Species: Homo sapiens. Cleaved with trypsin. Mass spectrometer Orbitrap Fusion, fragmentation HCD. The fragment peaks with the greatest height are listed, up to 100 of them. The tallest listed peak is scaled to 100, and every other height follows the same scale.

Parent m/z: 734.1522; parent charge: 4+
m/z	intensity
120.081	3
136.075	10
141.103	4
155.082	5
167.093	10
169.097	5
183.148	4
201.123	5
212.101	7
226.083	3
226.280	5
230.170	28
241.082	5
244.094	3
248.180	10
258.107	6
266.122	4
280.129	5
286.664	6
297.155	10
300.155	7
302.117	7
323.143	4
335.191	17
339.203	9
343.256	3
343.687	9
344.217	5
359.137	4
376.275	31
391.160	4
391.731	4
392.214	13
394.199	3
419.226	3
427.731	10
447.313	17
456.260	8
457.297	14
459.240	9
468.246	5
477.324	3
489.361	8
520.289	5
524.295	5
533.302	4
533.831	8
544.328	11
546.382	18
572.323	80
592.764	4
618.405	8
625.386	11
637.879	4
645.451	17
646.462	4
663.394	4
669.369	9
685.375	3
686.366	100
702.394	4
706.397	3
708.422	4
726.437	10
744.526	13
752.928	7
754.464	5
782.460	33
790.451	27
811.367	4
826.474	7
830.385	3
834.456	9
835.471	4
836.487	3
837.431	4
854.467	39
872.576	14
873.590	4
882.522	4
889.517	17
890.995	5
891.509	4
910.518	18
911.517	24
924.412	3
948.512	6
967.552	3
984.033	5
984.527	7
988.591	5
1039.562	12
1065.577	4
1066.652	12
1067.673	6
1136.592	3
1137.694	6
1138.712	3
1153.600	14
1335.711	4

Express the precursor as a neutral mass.
2932.580 Da, calculated as (m/z − 1.00728) × 4.

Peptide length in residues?
22 amino acid residues.

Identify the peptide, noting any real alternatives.
(tmt)-NIDNPALADIYTEHAH(cam)QVVVAK(tmt)
Reliability: 90%

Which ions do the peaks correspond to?
Y immonium 136.075, internal PA-CO 141.103, internal PA 169.097, internal NP 212.101, whole tag 230.170, internal AH(cam) 266.122, internal LAD 300.155, internal H(cam)Q 323.143, b1 344.217, y1 376.275, y2 447.313, b2 457.297, internal PALAD 468.246, y7++ 533.831, a3 544.328, y3 546.382, b3 572.323, y9++ 637.879, y4 645.451, b4 686.366, y10++ 702.394, y5 744.526, y11++ 752.928, y12++ 834.456, b6-NH3 837.431, b6 854.467, y6 872.576, y13++ 890.995, y14++ 948.512, b7 967.552, y15++ 984.033, y15++ 13C 984.527, y7 1066.652, b9-NH3 1136.592, y8 1137.694, b9 1153.600